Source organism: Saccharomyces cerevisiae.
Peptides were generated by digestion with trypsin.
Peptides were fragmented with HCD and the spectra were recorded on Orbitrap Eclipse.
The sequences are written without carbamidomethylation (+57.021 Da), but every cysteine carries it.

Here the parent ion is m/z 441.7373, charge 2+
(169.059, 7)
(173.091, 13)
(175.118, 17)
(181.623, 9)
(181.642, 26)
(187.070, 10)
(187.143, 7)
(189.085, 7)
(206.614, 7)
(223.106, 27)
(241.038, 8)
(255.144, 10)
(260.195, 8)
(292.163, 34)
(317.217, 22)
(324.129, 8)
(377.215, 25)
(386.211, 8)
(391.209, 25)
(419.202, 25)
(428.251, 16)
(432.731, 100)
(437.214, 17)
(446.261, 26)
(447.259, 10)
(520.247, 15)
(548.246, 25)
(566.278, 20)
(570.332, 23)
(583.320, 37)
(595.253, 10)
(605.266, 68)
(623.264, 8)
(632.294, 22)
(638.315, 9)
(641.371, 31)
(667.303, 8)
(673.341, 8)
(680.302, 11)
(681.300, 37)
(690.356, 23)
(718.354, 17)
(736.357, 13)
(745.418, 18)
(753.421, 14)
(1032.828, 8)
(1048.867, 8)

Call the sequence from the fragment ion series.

Precursor m/z = 441.7373, charge = 2+, neutral mass = 881.460 Da.

Series: y; read from: C-terminus; start: water plus a proton (19.018):
y2 260.195: +241.177 = a gap, perhaps K + L/I
y3 317.217: +57.022 = G
y4 446.261: +129.044 = E
y5 583.320: +137.059 = H
y7 753.421: +170.101 = a gap, perhaps A + V, or G + L/I
Step from the final y ion to the whole peptide (MH+): 129.05 = E

Stepping through the b ions from the N-terminus, beginning from a proton (1.007):
b ion 187.070: +186.063 = a gap, perhaps W, or A + D, or E + G
b ion 437.214: +250.144 = a gap, perhaps H + L/I
b ion 736.357: +299.143 = a gap that this step does not resolve
What is left from the last b ion to MH+ less water: 128.10 = K

The complement of y 753.421 lies 57.02 from b 187.070: G
The complement of y 583.320 lies 113.08 from b 187.070: L/I
The complement of y 260.195 lies 113.08 from b 736.357: L/I

The sequence assigned to this spectrum is EGLHEGLK, and its computed mass is 881.461 Da. The ladders do not distinguish L from I.

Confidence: almost certain, 99%
Ions assigned: 169.059 = b2-H2O, 187.070 = b2, 260.195 = y2, 292.163 = y5 2+, 317.217 = y3, 324.129 = internal-HEG, 377.215 = y7 2+, 419.202 = b4-H2O, 428.251 = y4-H2O, 432.731 = prec-H2O 2+, 437.214 = b4, 446.261 = y4, 548.246 = b5-H2O, 583.320 = y5, 605.266 = b6-H2O, 718.354 = b7-H2O, 736.357 = b7, 753.421 = y7